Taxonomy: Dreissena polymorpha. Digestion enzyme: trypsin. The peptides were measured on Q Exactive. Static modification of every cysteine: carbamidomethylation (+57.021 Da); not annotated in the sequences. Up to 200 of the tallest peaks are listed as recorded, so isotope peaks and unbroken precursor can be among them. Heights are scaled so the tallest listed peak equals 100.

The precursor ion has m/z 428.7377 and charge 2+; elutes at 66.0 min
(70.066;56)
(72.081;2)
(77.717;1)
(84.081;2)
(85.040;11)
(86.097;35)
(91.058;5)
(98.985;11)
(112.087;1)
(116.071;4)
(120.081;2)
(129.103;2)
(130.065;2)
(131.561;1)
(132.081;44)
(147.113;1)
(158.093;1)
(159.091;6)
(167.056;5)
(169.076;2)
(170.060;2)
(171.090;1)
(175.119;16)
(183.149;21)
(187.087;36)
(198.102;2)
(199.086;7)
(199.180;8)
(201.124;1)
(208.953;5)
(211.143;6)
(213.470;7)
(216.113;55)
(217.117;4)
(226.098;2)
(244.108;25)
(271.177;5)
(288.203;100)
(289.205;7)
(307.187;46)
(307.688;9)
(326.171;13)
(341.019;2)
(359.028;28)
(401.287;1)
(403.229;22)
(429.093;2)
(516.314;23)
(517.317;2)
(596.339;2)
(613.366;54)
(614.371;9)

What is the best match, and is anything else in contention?
GWPLDIR (99%)

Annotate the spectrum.
* 70.066 = immonium P
* 86.097 = immonium L/I
* 112.087 = immonium R-NH3
* 158.093 = y1-NH3
* 159.091 = immonium W
* 175.119 = y1
* 183.149 = PL-CO internal
* 211.143 = PL internal
* 216.113 = a2
* 217.117 = a2 isotope
* 226.098 = b2-H2O
* 244.108 = b2
* 271.177 = y2-NH3
* 288.203 = y2
* 289.205 = y2 isotope
* 307.187 = y5++
* 307.688 = y5++ isotope
* 326.171 = PLD internal
* 403.229 = y3
* 516.314 = y4
* 517.317 = y4 isotope
* 596.339 = y5-NH3
* 613.366 = y5
* 614.371 = y5 isotope

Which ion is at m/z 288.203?
m/z 288.203 is assigned as y2, that is, the last 2 residues (IR), charge 1+.

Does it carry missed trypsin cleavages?
No, none.

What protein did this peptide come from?
Aconitate hydratase, mitochondrial (DPMN_035060, A0A9D4RML8), residues 399 to 405 (other genes whose proteins hold it: 1).